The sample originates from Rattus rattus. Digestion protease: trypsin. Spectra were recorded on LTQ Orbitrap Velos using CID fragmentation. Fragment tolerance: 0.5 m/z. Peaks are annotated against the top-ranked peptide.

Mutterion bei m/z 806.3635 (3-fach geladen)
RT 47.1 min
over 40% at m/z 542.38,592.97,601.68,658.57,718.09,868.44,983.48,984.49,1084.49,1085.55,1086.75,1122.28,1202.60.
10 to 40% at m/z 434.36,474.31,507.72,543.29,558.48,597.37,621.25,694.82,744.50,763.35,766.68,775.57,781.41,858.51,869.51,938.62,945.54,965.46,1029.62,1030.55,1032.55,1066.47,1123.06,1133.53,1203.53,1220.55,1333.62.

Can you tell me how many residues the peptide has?
It contains 18 residues.

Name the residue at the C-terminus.
R (arginine).

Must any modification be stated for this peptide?
Yes, modified as follows: an iTRAQ 8-plex tag on the N-terminus, carbamidomethylation on C13 and oxidation on M14.

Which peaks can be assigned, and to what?
b16^2+ 1086.75
y8 983.48
y9 1084.49
b10^2+ 718.09
b17^2+ 1122.28
y7 868.44
y9 iso1 1085.55
b9-18^2+ 658.57
y8 iso1 984.49
b8-18 1202.60
y6 781.41
b5 945.54
b1 434.36
b3 744.50
b4 858.51
y7 iso1 869.51
b8 1220.55
y9-18 1066.47
b7 1133.53
b9 1333.62
y5 621.25
y8-18 965.46
b8-18 iso1 1203.53
b2 597.37
b6 1032.55
b11-18^2+ 766.68
b11^2+ 775.57
y4 474.31

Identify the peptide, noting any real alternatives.
(itraq8)-EYFNSSTSLTDSC(cam)M(ox)DLAR
Certainty: very strong

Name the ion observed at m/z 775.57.
mz=775.57; ion=b11^2+; description=the first 11 residues (EYFNSSTSLTD), charge 2+